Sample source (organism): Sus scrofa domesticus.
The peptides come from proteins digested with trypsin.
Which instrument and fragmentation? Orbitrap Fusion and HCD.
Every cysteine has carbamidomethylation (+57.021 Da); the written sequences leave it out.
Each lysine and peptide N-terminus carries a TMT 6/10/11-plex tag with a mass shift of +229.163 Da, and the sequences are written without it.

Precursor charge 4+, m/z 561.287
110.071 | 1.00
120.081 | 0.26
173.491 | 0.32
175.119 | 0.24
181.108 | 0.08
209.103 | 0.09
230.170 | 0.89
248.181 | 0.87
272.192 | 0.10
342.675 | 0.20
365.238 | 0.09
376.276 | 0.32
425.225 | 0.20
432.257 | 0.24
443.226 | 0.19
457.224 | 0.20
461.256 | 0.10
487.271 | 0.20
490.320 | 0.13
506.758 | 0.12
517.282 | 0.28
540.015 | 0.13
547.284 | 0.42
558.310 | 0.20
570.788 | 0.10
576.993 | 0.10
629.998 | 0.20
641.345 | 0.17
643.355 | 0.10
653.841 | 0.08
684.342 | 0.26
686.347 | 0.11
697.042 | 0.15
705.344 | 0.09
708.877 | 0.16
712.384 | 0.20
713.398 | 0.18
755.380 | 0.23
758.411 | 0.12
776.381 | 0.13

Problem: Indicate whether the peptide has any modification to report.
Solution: Yes, modified as follows: oxidation on M5.

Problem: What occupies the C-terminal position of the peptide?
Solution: Arginine, R.

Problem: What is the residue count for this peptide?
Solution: Residues: 20.

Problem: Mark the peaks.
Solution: {"110.071": "Imm-H", "120.081": "Imm-F", "175.119": "y1+", "181.108": "AH-CO internal", "209.103": "AH internal", "230.170": "cleaved tag", "342.675": "y6++", "432.257": "y4+", "457.224": "b7++", "487.271": "b3+", "506.758": "b8++", "547.284": "y5+", "558.310": "b4+", "570.788": "b10++", "641.345": "b5-CH4SO+", "684.342": "y6+", "705.344": "b5+", "712.384": "b6-CH4SO+", "755.380": "y7+", "776.381": "b6+"}

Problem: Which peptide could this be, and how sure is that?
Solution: AADAM[Oxidation]AHVAGFTVAHDVSAR - 0.99

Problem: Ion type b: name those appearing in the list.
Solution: b3, b4, b5, b6, b7, b8 and b10.